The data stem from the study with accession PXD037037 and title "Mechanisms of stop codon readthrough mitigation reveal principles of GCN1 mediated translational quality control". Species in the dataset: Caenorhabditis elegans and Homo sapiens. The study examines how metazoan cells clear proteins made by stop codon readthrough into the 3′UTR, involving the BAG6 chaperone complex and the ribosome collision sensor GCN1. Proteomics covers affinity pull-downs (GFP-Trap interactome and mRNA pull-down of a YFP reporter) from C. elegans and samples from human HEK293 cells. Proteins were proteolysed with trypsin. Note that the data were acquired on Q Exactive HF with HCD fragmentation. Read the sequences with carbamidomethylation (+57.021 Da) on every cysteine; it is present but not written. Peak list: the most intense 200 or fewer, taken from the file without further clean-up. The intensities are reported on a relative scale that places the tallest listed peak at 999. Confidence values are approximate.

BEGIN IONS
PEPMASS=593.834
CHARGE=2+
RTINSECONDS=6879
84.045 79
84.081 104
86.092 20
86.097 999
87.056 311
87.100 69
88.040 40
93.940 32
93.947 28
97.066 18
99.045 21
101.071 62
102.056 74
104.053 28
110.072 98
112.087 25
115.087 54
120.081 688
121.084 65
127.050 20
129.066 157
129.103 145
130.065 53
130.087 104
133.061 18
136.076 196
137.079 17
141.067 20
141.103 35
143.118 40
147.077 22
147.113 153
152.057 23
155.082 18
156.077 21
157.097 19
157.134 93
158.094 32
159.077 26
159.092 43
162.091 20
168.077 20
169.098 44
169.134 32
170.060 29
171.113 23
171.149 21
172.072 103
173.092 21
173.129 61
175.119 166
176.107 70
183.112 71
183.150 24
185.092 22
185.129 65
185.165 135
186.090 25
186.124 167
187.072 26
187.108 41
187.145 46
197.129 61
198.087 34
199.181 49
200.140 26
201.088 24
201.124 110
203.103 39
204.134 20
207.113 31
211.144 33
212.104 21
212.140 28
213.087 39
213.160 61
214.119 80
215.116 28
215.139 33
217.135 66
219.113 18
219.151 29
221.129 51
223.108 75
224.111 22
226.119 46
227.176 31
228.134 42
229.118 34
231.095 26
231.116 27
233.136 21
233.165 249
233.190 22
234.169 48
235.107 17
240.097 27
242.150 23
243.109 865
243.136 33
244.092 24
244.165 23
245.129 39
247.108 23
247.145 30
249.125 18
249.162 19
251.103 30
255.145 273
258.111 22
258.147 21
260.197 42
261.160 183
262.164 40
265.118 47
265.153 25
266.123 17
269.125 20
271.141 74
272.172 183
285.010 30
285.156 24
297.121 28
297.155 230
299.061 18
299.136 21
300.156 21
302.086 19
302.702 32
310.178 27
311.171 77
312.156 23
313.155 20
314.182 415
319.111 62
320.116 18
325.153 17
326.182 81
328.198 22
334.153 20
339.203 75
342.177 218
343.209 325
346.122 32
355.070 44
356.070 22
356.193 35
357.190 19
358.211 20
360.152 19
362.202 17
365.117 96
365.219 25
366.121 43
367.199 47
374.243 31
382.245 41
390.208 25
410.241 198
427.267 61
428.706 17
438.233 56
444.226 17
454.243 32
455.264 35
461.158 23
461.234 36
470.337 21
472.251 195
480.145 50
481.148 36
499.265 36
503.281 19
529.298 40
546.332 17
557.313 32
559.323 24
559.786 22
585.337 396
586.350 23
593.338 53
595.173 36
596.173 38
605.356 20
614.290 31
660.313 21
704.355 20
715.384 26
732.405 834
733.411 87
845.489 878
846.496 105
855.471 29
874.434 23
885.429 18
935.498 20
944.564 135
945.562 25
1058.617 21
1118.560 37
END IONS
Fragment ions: 175.12 -> y1 +R, 272.17 -> y2 +P, 343.21 -> y3 +A, 472.25 -> y4 +E, 585.34 -> y5 +L, 732.41 -> y6 +F, 845.49 -> y7 +L, 944.56 -> y8 +V, 129.07 -> b2 +AG, 243.11 -> b3 +N, 342.18 -> b4 +V, 455.26 -> b5 +L, 158.09 -> y1-17, 255.15 -> y2-17, 326.18 -> y3-17, 454.24 -> y4-18, 715.38 -> y6-17, 325.15 -> b4-17, 438.23 -> b5-17, 101.07 -> a2, 215.12 -> a3, 314.18 -> a4, 427.27 -> a5, 141.10 -> int. AP-28, 169.10 -> int. AP, 172.07 -> int. GN, 173.09 -> int. EA-28, 185.17 -> int. VL-28, 186.12 -> int. NV-28, 201.09 -> int. EA, 213.16 -> int. VL, 214.12 -> int. NV, 215.14 -> int. LE-28, 233.17 -> int. LF-28, 243.14 -> int. LE, 261.16 -> int. LF, 271.14 -> int. GNV, 374.24 -> int. LFL, 84.05 -> Imm-E-18, 86.10 -> Imm-L/I, 87.06 -> Imm-N, 102.06 -> Imm-E, 112.09 -> Imm-R-17, 120.08 -> Imm-F, 87.10 -> Imm-L/I iso1, 121.08 -> Imm-F iso1, 234.17 -> int. LF-28 iso1, 262.16 -> int. LF iso1, 733.41 -> y6 iso1, 846.50 -> y7 iso1, 945.56 -> y8 iso1
Suggested sequence: AGNVLFLEAPR (99%)
Mods: none
Elemental formula: C54H87N15O15
Calculated monoisotopic mass: 1185.6506 Da
Intensity explained: 62%
Cleavages seen: 9 of 10
Protein match: Carboxypeptidase (ctsa-2, Q94269)
Residues: 1220-1230
Organism: Caenorhabditis elegans
Observed mass: 1185.653 Da
Residues the ladder does not order: A1-G2